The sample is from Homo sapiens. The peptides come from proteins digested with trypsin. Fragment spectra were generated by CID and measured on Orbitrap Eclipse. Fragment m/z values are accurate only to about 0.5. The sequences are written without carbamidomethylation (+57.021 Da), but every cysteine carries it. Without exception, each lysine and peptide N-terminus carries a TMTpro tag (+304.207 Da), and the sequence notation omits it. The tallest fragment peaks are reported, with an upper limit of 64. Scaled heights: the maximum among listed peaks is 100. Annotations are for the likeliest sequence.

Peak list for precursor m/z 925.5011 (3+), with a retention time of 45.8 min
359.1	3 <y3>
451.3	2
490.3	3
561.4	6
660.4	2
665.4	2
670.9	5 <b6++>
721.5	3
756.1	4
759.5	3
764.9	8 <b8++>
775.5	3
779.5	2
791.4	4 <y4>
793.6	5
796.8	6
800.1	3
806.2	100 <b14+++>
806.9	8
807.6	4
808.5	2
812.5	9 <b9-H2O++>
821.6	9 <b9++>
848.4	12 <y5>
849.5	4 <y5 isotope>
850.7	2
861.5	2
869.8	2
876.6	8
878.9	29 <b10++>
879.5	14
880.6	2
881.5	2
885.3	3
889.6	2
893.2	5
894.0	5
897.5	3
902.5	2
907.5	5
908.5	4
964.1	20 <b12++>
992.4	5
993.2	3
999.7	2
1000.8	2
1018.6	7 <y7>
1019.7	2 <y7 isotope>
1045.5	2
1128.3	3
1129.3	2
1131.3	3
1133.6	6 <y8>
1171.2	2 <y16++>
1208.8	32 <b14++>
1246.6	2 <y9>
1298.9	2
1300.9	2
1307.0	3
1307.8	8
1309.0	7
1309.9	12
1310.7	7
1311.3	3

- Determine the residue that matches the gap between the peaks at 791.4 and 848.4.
  Delta = 57.0; match: glycine (G) (residue mass 57.0).

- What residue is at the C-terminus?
  That is glutamate (E).

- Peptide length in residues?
  17 amino acid residues.

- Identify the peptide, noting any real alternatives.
  ESKEEETSIDVAGKPNE, secure, 99%

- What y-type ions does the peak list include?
  y3, y4, y5, y7, y8, y9 and y16.

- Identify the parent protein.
  Monocarboxylate transporter 1 (SLC16A1, P53985), residues 460 to 476.

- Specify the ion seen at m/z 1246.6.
  m/z 1246.6 is assigned as y9, that is, the last 9 residues (IDVAGKPNE), charge 1+.

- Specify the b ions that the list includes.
  b6, b8, b9, b10, b12 and b14.